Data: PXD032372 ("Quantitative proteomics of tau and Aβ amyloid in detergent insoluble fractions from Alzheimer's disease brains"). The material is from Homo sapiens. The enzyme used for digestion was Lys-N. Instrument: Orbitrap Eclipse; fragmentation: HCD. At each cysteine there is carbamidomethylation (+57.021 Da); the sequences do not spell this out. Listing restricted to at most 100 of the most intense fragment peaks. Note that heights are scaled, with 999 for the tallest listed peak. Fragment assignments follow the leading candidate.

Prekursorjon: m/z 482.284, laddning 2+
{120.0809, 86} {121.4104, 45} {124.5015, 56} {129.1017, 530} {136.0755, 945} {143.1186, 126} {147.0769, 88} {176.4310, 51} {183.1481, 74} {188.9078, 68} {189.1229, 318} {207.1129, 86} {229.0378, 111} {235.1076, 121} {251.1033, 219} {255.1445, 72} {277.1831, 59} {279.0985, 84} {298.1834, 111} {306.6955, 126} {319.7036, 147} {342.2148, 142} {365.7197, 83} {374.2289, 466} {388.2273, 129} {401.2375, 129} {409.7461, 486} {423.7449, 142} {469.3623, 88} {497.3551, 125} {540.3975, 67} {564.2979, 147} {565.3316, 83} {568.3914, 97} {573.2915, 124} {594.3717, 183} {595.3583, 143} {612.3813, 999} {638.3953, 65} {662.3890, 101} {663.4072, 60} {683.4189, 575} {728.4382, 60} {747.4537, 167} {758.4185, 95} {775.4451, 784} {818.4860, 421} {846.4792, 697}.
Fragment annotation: imm. Y (136.0755) | y2 (189.1229) | YA-CO internal (207.1129) | YA internal (235.1076) | DY-CO internal (251.1033) | DY internal (279.0985) | b5-NH3++ (298.1834) | b5++ (306.6955) | b6++ (388.2273) | b7++ (423.7449) | a4 (469.3623) | b4 (497.3551) | b5-H2O (594.3717) | b5-NH3 (595.3583) | b5 (612.3813) | a6 (747.4537) | b6-NH3 (758.4185) | b6 (775.4451) | a7 (818.4860) | b7 (846.4792)
Matches:
1. KRVIDYAV (confidence 95%)
Modifications: none; Chemical formula: C44H74N12O12; Bond coverage: 4 of 7; Protein match: Electron transfer flavoprotein subunit beta (ETFB, P38117); Protein positions: 11-18; Protein's organism: Homo sapiens; Observed mass: 962.553 Da; Order not fixed by the main ion series: K1-I4